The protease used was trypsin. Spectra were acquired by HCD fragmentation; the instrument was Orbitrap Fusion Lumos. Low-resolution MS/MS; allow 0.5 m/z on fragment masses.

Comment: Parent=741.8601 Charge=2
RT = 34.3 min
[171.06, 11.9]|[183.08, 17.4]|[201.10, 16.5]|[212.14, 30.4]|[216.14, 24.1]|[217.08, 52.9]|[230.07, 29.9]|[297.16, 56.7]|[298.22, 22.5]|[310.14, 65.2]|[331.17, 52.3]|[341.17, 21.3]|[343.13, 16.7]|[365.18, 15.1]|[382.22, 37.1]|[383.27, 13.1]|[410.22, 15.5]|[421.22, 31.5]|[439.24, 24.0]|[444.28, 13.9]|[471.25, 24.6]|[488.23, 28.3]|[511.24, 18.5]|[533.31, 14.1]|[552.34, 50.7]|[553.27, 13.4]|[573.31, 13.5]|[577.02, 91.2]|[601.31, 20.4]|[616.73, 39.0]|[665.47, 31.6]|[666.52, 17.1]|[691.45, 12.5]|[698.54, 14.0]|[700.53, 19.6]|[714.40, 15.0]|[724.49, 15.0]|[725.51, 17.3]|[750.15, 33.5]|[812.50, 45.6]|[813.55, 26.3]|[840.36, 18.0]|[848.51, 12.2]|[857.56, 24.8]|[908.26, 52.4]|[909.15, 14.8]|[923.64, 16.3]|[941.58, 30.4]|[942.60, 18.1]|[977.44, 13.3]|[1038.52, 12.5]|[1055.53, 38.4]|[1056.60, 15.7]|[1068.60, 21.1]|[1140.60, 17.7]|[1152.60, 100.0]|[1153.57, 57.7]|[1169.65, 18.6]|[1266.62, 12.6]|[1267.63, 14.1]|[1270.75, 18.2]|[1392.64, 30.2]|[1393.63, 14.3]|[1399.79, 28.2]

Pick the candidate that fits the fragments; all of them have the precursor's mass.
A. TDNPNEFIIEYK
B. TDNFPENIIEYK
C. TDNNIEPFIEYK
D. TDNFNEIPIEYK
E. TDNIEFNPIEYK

Option A. Matched b and y ions: 14 for A, 11 for B, 10 for C, 10 for D and 12 for E.

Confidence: 99%
Ion assignments: 217.08 [b2], 310.14 [y2], 331.17 [b3], 410.22 [b4-H2O], 421.22 [y3-H2O], 439.24 [y3], 471.25 [y7 2+], 552.34 [y4], 553.27 [y4 iso1], 577.02 [y9 2+], 665.47 [y5], 666.52 [y5 iso1], 691.45 [y11 2+], 812.50 [y6], 813.55 [y6 iso1], 941.58 [y7], 942.60 [y7 iso1], 1038.52 [y8-NH3], 1055.53 [y8], 1056.60 [y8 iso1], 1152.60 [y9], 1153.57 [y9 iso1], 1266.62 [y10]